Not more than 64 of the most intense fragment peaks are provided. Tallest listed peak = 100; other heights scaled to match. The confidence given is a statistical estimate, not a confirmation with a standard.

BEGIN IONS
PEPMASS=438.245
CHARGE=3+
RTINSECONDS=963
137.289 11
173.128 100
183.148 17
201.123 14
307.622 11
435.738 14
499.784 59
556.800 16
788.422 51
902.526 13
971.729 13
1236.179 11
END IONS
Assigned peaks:
788.42: y6
499.78: y8++
556.80: y9++
201.12: b2
173.13: a2
Rank 1: SLNPIEENIRK (fairly high, 90%)
PTMs: none; Formula: C56H97N17O19; Calculated mass: 1311.7147 Da; Matched intensity: 73%; Backbone bonds with an ion: 3 of 10; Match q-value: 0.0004; Source protein: YicC family protein (CPZ25_006725, A0A4P9C8D9); Organism: Eubacterium maltosivorans

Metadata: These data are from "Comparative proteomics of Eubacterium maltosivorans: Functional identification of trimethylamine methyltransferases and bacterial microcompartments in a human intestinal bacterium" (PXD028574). The biological source of the sample is Eubacterium maltosivorans. Sample details: material: cells; medium: basal medium with 2.5 g/L peptone and 2.5 g/L yeast extract; treatment: betaine; dose: 20 mM; time: late exponential phase. The proteins underwent trypsin digestion. How were the spectra acquired? On Orbitrap Exploris 480, using HCD.